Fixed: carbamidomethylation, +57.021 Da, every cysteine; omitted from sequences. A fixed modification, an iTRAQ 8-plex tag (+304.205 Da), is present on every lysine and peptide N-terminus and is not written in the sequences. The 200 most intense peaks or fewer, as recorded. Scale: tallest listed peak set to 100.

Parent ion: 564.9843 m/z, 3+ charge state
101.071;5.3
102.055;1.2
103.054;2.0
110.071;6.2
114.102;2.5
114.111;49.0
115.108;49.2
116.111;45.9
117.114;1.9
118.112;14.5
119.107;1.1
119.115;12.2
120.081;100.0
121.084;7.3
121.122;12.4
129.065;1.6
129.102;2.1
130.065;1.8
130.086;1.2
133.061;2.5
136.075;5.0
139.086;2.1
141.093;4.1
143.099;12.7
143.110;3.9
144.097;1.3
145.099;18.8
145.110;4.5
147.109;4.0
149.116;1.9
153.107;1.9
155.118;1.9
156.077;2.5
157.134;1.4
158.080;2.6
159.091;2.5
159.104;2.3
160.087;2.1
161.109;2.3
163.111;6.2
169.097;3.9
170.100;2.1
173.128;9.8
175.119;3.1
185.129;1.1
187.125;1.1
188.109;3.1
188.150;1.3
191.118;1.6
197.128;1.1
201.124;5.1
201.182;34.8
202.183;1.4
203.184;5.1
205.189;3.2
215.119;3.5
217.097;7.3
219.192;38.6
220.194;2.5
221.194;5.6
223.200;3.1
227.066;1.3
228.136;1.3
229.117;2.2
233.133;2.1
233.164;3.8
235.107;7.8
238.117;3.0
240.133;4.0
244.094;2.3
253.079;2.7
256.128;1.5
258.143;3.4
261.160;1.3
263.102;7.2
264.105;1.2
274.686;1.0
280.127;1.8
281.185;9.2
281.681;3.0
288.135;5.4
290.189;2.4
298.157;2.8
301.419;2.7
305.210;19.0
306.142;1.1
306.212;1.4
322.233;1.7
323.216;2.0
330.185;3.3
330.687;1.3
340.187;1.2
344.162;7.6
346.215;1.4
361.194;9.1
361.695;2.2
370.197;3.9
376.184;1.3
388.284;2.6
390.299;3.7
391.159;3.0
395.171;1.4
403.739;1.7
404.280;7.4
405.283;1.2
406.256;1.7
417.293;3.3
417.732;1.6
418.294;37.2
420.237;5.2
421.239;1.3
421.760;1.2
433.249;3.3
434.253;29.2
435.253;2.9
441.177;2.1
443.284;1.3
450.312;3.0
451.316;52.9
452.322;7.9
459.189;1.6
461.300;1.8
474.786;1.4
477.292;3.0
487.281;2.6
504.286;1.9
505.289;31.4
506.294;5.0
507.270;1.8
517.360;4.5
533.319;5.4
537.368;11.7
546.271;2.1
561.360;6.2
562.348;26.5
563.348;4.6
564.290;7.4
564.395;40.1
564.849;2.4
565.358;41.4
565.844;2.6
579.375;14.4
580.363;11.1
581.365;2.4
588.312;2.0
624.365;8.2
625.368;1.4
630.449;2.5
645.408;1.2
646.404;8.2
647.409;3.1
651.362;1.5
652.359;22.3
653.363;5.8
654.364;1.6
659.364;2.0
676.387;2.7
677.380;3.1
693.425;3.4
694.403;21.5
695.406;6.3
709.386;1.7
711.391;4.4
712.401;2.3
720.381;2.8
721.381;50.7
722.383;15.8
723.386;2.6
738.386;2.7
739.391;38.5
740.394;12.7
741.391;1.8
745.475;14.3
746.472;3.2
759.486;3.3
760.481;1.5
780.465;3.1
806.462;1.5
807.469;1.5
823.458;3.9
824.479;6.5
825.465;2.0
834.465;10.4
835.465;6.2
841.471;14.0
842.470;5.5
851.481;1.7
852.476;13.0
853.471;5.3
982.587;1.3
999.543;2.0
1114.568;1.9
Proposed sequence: EAFSIFDQK [99%]
Molecular formula: C64[13C]14H121N17[15N]2O22; Calculated monoisotopic mass: 1691.9344 Da; Explained intensity: 52%; Bonds covered: 8 of 8; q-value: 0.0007; Source protein: Myosin essential light chain (C7M84_001377, A0A3R7N886); Location: 12-20; Protein's organism: Penaeus vannamei; Neutral mass: 1691.931 Da; Termini: one end was not made by the enzyme; Residues the ladder does not order: none
Identified fragments: y1 = 451.32, b4-H2O = 721.38, reporter = 115.11, reporter = 114.11, reporter = 116.11, b4 = 739.39, b2 = 505.29, b1 = 434.25, y2-NH3 = 562.35, b3 = 652.36, y3 = 694.40, intact tag = 305.21, b4-H2O isotope = 722.38, reporter = 118.11, y2 = 579.38, y4 = 841.47, b5 = 852.48, b4 isotope = 740.39, reporter = 121.12, reporter = 119.12, b5-H2O = 834.47, int(SI-CO) = 173.13, a3 = 624.37, y1 isotope = 452.32, int(FS) = 235.11, int(FS-H2O) = 217.10, int(FD) = 263.10, a5 = 824.48, y3 isotope = 695.41, b5-H2O isotope = 835.47, b3 isotope = 653.36, y4 isotope = 842.47, int(AFS-H2O) = 288.14, b5 isotope = 853.47, imm. Q = 101.07, int(SI) = 201.12, b2 isotope = 506.29, y2-NH3 isotope = 563.35, a4 = 711.39, y4-H2O = 823.46, int(IF-CO) = 233.16, y3-NH3 = 677.38, y2-NH3 2+ = 281.68, int(FDQ) = 391.16, a2 = 477.29, b1 isotope = 435.25, y3-H2O = 676.39, b2-H2O = 487.28, b4-H2O 2nd isotope = 723.39, reporter = 114.10, y2 2+ = 290.19, a4 isotope = 712.40, int(DQ) = 244.09, b6 = 999.54, reporter = 117.11, b7 = 1114.57, b4 2nd isotope = 741.39, a1 = 406.26, b3 2nd isotope = 654.36, a3 isotope = 625.37, intact tag isotope = 306.21, int(IFD) = 376.18, int(IF) = 261.16, imm. E = 102.06, int(FD) isotope = 264.11, reporter = 119.11, int(AFS) = 306.14

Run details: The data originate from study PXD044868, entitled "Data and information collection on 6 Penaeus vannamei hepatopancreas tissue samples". The origin of the sample is Penaeus vannamei. Experimental condition: material: hepatopancreas; treatment: white spot syndrome virus infection; time: 12 h post infection. The proteins had been digested by trypsin. Instrument | Q Exactive HF.